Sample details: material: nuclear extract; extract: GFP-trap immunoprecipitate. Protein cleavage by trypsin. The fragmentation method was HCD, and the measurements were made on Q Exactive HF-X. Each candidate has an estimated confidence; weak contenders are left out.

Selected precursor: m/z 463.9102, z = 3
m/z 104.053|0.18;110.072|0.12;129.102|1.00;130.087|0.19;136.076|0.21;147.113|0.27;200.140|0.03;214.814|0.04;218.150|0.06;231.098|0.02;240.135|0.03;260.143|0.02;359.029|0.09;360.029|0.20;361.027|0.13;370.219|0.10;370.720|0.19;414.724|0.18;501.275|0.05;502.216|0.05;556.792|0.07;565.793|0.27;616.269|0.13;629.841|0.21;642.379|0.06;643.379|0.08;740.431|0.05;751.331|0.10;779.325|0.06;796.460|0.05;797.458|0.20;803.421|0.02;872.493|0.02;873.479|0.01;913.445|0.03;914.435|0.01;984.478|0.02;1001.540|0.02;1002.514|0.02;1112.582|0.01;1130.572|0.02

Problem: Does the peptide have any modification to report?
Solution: Negative.

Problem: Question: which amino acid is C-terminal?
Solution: Lysine, i.e. K.

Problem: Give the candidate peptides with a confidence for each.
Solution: MKEEQERIQAK [high, 99%]

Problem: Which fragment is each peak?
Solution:
147.113,y1 +K
218.150,y2 +A
872.493,y7
1001.540,y8 +E
501.275,y8(2+)
1130.572,y9 +E
565.793,y9(2+)
629.841,y10(2+) +K
260.143,b2 +MK
129.102,y1-H2O
130.087,y1-NH3
200.140,y2-H2O
1112.582,y9-H2O
556.792,y9-H2O(2+)
104.053,imm M

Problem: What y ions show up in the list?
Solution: y1, y2, y7, y8, y9 and y10.

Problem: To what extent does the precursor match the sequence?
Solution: The theoretical m/z is 463.9100, which gives an error of +0.4 ppm.

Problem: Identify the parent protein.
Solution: Partitioning defective 3 homolog (Pard3, Q99NH2), residues 1052 to 1062.